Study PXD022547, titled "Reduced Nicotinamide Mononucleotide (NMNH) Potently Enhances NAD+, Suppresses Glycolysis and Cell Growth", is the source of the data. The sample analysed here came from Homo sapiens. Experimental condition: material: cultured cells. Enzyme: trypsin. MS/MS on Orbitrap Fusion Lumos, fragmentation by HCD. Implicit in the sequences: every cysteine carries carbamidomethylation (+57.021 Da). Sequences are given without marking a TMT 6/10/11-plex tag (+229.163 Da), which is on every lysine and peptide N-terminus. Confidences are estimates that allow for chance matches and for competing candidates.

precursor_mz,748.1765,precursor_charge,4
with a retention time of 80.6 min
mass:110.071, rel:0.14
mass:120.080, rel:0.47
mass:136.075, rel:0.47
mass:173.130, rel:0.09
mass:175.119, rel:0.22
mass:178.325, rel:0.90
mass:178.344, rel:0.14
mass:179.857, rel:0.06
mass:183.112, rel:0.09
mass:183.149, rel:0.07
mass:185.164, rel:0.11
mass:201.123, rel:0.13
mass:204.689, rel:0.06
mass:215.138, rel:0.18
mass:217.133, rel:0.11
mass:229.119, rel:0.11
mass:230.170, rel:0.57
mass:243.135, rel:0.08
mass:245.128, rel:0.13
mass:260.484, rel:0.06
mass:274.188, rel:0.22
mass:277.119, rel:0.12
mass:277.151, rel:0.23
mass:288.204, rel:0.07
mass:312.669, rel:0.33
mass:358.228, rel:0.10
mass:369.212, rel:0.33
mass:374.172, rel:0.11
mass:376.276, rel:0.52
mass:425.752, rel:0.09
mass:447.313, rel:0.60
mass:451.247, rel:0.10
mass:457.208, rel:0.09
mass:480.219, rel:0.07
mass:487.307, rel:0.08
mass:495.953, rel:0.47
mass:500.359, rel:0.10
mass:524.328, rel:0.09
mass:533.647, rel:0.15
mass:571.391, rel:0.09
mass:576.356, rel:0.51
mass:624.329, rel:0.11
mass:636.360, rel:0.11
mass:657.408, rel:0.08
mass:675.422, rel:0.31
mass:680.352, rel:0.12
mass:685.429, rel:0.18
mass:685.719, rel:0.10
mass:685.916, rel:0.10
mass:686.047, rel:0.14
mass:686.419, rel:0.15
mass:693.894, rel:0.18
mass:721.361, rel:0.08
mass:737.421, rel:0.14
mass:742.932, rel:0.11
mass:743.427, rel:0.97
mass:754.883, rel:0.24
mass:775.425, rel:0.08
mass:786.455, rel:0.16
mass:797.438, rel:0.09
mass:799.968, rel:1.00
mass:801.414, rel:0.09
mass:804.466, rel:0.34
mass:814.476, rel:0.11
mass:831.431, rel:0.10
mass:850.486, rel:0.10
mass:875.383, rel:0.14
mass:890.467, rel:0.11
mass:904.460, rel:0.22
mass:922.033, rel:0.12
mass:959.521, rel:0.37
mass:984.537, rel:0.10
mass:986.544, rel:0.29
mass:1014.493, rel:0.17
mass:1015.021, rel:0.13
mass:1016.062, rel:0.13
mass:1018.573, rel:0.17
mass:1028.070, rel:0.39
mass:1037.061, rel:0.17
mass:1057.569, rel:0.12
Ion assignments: y1 (376.276); y2 (447.313); y3 (576.356); y4 (675.422); y5 (804.466); b3++ (277.151); b4 (624.329); b4++ (312.669); b5 (737.421); b5++ (369.212); b6 (850.486); b6++ (425.752); b8++ (685.916); b9++ (743.427); b9+++ (495.953); b10++ (799.968); b10+++ (533.647); b12++ (922.033); b13++ (986.544); b14++ (1037.061); y4-H2O (657.408); y5-H2O (786.455); b14-H2O++ (1028.070); internal DL-CO (201.123); internal TL (215.138); internal PF-CO (217.133); internal DL (229.119); internal LE (243.135); internal PF (245.128); internal FE (277.119); internal PFE (374.172); Imm-H (110.071); Imm-F (120.080); Imm-Y (136.075); cleaved tag (230.170); b8++ M+1 (686.419)
Candidate sequences:
- DAHALIYKDLPFETLEVEAK, 99%
Modifications: only the fixed ones | Theoretical neutral mass: 2988.6781 Da | Error: -0.4 ppm | Intensity explained: 62% | Backbone bonds with an ion: 15 of 19 | Protein: Large ribosomal subunit protein mL39 (MRPL39, Q9NYK5) | Taxon: Homo sapiens | Measured neutral mass: 2988.677 Da